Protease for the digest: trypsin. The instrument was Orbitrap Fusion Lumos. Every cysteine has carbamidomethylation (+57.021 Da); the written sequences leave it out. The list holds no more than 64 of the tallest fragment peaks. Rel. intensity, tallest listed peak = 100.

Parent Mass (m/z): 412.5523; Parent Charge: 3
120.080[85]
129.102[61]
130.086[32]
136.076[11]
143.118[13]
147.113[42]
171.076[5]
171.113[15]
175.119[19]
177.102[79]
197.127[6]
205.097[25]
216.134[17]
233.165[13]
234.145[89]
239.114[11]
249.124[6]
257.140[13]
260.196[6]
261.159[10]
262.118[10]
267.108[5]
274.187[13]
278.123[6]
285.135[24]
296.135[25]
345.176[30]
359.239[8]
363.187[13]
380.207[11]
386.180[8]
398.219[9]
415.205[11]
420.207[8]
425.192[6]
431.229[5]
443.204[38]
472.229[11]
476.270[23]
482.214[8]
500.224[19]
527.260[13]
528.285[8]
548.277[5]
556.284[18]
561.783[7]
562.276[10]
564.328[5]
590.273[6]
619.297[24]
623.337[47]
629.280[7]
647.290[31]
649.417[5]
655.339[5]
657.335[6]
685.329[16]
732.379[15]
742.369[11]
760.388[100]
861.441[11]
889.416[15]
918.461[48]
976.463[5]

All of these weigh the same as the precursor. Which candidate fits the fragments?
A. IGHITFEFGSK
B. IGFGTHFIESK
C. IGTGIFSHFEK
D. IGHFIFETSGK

B, i.e. IGFGTHFIESK. Match counts for b and y ions: 4 for A, 11 for B, 3 for C and 3 for D.

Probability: 0.99
Ion assignments:
ion	m/z
imm. F	120.080
y1-18	129.102
y1-17	130.086
a2	143.118
y1	147.113
b2	171.113
int(GF-28)	177.102
int(GF)	205.097
y2-18	216.134
int(FI-28)	233.165
y2	234.145
int(TH)	239.114
int(HF-28)	257.140
int(FI)	261.159
int(GFG)	262.118
int(GTH-18)	278.123
int(HF)	285.135
int(GTH)	296.135
y3-18	345.176
y3	363.187
int(THF)	386.180
int(HFI)	398.219
y7^2+	431.229
int(FGTH)	443.204
y4	476.270
int(HFIE)	527.260
y10^2+	561.783
y5	623.337
a7	732.379
b7-18	742.369
b7	760.388
y7	861.441
y8	918.461